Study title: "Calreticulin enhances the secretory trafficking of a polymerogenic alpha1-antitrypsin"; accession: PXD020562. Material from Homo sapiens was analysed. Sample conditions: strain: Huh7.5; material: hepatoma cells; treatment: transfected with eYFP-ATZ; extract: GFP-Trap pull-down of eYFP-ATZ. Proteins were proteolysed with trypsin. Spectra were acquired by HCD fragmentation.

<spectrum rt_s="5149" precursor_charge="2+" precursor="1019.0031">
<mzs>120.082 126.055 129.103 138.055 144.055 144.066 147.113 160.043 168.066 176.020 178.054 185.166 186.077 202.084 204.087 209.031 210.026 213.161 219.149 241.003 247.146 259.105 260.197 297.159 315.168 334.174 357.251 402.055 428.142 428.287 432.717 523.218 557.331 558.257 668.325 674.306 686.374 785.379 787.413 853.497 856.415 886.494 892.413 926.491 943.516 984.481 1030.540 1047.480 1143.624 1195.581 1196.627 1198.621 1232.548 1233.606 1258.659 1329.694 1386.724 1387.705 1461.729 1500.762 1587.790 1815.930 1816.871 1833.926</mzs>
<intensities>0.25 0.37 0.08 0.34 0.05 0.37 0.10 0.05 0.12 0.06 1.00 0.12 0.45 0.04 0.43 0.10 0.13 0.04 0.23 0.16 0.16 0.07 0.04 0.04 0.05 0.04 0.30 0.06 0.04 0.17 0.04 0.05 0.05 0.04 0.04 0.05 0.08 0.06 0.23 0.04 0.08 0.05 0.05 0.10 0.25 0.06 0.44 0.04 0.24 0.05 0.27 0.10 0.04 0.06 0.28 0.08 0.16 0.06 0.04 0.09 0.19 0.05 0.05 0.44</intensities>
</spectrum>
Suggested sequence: VFSNGADLSGVTEEAPLK, carrying O-linked sugar of composition HexNAc1 (+203.079 Da) at an undetermined site
Chance of being right: 0.90
Neutral mass: 2035.992 Da
Annotated peaks: y1 +K (147.113), y2 +L (260.197), y3 +P (357.251), y4 +A (428.287), y5 +E (557.331), y6 +E (686.374), y7 +T (787.413), y8 +V (886.494), y9 +G (943.516), y10 +S (1030.540), y11 +L (1143.624), y12 +D (1258.659), y13 +A (1329.694), y14 +G (1386.724), y15 +N (1500.762), y16 +S (1587.790), b2 +VF (247.146), b3 +S (334.174), y1-H2O (129.103), y9-NH3 (926.491), y16-H2O^2 (785.379), a2 (219.149), HexNAc fragment oxonium (138.055), HexNAc fragment oxonium (144.066), HexNAc-2H2O oxonium (168.066), HexNAc-H2O oxonium (186.077), HexNAc oxonium (204.087), Y0 (1833.926), internal SN (202.084), internal SNG (259.105), immonium F (120.082)